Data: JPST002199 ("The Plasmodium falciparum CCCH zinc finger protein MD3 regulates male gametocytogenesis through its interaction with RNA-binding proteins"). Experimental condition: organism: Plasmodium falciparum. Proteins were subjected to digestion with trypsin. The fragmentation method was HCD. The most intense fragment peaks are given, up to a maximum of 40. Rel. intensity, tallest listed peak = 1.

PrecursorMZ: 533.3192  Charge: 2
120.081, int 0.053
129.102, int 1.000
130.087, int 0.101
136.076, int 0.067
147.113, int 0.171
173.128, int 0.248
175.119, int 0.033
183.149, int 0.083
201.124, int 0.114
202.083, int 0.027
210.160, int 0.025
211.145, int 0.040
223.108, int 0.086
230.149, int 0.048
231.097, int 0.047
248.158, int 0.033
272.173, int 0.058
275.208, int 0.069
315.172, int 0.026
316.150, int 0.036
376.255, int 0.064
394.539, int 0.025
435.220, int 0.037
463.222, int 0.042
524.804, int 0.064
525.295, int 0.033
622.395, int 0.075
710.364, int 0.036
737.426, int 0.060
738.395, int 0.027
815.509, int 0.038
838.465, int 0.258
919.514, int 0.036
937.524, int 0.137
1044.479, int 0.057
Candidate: KVTDVFTKK (confidence 0.99)
PTMs: none | Elemental formula: C49H84N12O14 | Monoisotopic mass: 1064.6230 Da | Explained intensity: 66% | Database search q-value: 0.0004 | Residues whose order the peaks leave open: V5-F6
Peak identities: 147.113 -> y1, 275.208 -> y2, 376.255 -> y3, 622.395 -> y5, 737.426 -> y6, 838.465 -> y7, 937.524 -> y8, 919.514 -> b8, 129.102 -> y1-H2O, 130.087 -> y1-NH3, 210.160 -> b2-H2O, 211.145 -> b2-NH3, 525.295 -> b5-H2O, 524.804 -> precursor-NH3^2, 316.150 -> internal VTD, 120.081 -> imm(F)